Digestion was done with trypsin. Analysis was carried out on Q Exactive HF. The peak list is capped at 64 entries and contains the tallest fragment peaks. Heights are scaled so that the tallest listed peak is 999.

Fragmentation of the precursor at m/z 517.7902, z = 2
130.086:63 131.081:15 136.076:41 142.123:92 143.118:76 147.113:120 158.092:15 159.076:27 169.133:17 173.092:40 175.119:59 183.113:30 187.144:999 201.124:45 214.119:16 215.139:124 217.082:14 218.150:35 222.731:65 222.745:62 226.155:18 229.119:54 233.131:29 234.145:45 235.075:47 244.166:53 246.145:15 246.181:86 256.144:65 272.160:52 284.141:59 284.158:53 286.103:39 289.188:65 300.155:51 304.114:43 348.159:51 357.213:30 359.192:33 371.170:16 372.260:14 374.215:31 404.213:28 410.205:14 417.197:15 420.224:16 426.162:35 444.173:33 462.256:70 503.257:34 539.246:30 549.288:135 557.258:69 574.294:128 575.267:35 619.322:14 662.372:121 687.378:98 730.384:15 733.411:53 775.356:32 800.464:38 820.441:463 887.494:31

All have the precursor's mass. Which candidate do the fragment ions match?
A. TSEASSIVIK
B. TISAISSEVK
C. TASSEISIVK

Which one? B, TISAISSEVK. Match counts for b and y ions: 1 for A, 8 for B and 3 for C.

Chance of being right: 99%
Fragment ions: 130.086 [y1-NH3]; 131.081 [int. SA-CO]; 147.113 [y1]; 159.076 [int. SA]; 183.113 [int. IS-H2O]; 187.144 [a2]; 201.124 [int. IS]; 215.139 [b2]; 217.082 [int. SE]; 229.119 [int. EV]; 246.181 [y2]; 272.160 [int. ISA]; 284.158 [b3-H2O]; 286.103 [int. SSE-H2O]; 304.114 [int. SSE]; 357.213 [y3-H2O]; 359.192 [int. SAIS]; 417.197 [int. ISSE]; 462.256 [y4]; 549.288 [y5]; 662.372 [y6]; 733.411 [y7]; 820.441 [y8]
Probable second peptide in the scan: M(+15.99)SLLAEAQR [z=2] - 175.119 [y1]; 235.075 [b2]; 348.159 [b3]; 374.215 [y3]; 503.257 [y4]; 574.294 [y5]; 687.378 [y6]; 800.464 [y7]; 887.494 [y8]